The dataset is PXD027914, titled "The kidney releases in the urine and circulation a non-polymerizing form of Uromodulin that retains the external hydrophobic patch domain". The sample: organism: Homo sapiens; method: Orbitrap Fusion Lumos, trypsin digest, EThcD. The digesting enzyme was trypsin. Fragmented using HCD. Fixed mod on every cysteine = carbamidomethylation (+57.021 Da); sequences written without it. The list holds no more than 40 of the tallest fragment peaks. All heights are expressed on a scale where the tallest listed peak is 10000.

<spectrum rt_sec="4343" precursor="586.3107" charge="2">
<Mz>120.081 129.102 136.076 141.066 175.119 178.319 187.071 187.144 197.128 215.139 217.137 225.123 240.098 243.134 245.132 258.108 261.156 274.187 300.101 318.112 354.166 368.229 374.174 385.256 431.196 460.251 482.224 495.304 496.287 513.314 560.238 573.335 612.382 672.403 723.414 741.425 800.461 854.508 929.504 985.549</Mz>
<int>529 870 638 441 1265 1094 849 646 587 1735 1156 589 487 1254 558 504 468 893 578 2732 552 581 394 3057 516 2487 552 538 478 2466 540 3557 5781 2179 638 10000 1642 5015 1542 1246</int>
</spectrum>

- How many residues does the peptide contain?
  The peptide is 10 residues long.

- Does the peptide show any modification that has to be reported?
  No, none.

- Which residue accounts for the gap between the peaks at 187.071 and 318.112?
  It works out to 131.041, which fits methionine (M) (residue mass 131.040).

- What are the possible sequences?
  #1 ADMLEVQPLR, confident

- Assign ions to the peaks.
  175.119 (y1); 385.256 (y3); 513.314 (y4); 612.382 (y5); 741.425 (y6); 854.508 (y7); 985.549 (y8); 187.071 (b2); 318.112 (b3); 431.196 (b4); 560.238 (b5); 368.229 (y3-17); 495.304 (y4-18); 496.287 (y4-17); 723.414 (y6-18); 300.101 (b3-18); 217.137 (int ML-28); 245.132 (int ML); 374.174 (int MLE)
Looks chimeric with: ELEQVLGEVR (2+), giving 243.134 (b2); 274.187 (y2); 460.251 (y4); 573.335 (y5); 672.403 (y6); 800.461 (y7); 929.504 (y8)